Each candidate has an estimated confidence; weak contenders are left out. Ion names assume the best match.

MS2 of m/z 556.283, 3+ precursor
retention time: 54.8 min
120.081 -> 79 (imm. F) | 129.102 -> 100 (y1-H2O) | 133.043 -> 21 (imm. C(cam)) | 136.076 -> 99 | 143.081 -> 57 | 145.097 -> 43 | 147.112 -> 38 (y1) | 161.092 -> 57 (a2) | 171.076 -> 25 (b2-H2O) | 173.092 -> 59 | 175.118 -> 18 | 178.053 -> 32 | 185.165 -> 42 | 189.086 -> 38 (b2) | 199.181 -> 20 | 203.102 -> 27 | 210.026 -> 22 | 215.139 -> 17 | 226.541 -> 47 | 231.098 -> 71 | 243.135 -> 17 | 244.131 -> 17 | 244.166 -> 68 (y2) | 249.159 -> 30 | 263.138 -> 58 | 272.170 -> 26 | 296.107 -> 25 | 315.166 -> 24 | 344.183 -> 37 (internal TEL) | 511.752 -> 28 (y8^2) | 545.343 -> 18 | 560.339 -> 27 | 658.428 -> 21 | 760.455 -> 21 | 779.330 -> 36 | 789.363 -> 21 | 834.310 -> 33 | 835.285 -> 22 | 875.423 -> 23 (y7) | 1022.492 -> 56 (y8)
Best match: STTELIFEDC(cam)KVPK
Certainty: 0.90
Chemical formula: C73H119N17O25S; Intensity explained: 38%; Bond coverage: 5 of 13; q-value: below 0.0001; Specificity: one end was not made by the enzyme; Stretches of unproven order: S1-T2, T3-I6, E8-V12

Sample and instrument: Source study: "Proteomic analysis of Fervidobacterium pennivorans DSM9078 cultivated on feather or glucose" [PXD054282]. The sample under study is from Fervidobacterium pennivorans DSM 9078. Protease for the digest: trypsin. Run on Orbitrap Exploris 480.